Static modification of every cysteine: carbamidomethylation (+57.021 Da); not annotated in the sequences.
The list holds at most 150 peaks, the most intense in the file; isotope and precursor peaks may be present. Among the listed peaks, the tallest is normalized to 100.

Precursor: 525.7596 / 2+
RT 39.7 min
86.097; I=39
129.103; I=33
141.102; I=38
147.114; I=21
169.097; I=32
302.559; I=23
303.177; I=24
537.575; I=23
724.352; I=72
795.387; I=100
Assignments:
795.387,y7+
724.352,y6+
86.097,imm. L/I
141.102,int. PA-CO
129.103,y1-H2O+
169.097,int. PA
147.114,y1+
What it could be: {"ASPAADDYLK": "probable, 90%"}
Formula: C46H71N11O17; Error: +1.6 ppm; Explained intensity: 83%; Cleavages seen: 3 of 9; Residues whose order the peaks leave open: A1-P3, A5-L9

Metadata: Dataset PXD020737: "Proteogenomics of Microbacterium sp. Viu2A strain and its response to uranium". The analysed material came from Microbacterium sp. Sample conditions: strain: Viu2A. Enzyme: trypsin. The measurements were made on Q Exactive HF.